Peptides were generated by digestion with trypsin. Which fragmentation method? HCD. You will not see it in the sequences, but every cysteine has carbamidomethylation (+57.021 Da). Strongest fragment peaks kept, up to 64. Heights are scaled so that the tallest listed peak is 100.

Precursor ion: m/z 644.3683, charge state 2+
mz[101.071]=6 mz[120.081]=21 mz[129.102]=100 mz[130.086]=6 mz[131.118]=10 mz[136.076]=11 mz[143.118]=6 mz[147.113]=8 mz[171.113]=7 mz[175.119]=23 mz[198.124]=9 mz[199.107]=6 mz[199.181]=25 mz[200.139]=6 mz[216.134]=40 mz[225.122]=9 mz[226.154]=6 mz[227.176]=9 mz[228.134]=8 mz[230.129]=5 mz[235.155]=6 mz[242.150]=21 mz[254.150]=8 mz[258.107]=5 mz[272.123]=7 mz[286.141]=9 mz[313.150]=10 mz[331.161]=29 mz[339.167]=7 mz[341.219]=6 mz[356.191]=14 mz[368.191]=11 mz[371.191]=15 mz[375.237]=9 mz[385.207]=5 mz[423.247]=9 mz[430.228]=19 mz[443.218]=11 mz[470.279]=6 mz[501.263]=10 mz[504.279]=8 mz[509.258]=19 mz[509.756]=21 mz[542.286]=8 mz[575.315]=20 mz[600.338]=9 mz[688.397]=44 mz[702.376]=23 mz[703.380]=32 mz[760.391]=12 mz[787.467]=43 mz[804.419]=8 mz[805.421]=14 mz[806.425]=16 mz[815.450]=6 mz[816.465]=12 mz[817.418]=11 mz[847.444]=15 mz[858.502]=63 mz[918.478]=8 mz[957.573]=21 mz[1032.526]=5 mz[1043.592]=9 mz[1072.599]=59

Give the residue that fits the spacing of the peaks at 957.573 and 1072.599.
The difference is 115.026, which corresponds to aspartate (D), residue mass 115.027.

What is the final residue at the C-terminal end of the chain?
Arginine, symbol R.

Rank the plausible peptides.
SKDVAVIAESIR 99%

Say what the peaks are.
175.119 = y1 | 375.237 = y3 | 504.279 = y4 | 575.315 = y5 | 688.397 = y6 | 787.467 = y7 | 858.502 = y8 | 957.573 = y9 | 1072.599 = y10 | 216.134 = b2 | 331.161 = b3 | 430.228 = b4 | 501.263 = b5 | 600.338 = b6 | 470.279 = y9-H2O++ | 198.124 = b2-H2O | 199.107 = b2-NH3 | 313.150 = b3-H2O | 143.118 = int VA-CO | 171.113 = int VA | 286.141 = int DVA | 385.207 = int DVAV

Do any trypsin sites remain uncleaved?
The peptide has 1, after K2.

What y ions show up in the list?
y1, y3, y4, y5, y6, y7, y8, y9 and y10.